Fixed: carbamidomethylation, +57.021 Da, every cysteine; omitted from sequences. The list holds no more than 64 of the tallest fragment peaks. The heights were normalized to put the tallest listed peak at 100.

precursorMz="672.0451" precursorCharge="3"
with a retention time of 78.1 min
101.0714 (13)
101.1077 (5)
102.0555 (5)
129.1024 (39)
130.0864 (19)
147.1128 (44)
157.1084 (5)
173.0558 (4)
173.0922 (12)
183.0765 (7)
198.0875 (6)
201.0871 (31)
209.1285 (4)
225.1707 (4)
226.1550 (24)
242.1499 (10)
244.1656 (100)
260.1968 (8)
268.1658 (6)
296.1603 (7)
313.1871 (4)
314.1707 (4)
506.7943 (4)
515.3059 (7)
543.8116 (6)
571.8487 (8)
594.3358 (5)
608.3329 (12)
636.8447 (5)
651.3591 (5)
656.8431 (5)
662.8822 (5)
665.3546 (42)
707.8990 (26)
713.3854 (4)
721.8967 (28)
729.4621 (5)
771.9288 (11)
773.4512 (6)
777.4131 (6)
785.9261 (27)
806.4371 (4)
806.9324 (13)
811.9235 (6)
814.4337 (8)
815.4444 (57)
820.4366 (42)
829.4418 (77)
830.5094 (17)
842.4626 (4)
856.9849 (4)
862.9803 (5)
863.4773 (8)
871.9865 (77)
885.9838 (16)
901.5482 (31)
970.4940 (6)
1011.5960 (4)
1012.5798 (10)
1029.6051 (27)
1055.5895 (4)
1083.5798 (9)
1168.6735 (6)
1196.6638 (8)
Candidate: RIAYGARALNEGGLQSIPK
Confidence: 0.99
Also possible: n/a
Modifications: none
Calculated monoisotopic mass: 2013.1120 Da
Share of listed intensity explained: 52%
Cleavages seen: 9 of 18
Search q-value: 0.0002
Marked peaks: 101.0714 immonium Q | 101.1077 immonium K | 102.0555 immonium E | 129.1024 y1-H2O | 130.0864 y1-NH3 | 147.1128 y1 | 226.1550 y2-H2O | 242.1499 internal LQ | 244.1656 y2 | 543.8116 b10^2+ | 608.3329 b11^2+ | 636.8447 b12^2+ | 656.8431 b13-NH3^2+ | 665.3546 b13^2+ | 713.3854 b14-NH3^2+ | 721.8967 b14^2+ | 777.4131 b15-NH3^2+ | 785.9261 b15^2+ | 820.4366 b16-H2O^2+ | 829.4418 b16^2+ | 842.4626 b8-NH3 | 885.9838 b17^2+

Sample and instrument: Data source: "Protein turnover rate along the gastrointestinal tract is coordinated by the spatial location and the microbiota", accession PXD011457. This sample is of Mus musculus origin. Conditions of this sample: fraction: SAX fraction pH 11. Peptides were generated by digestion with trypsin. How were the ions fragmented? By HCD.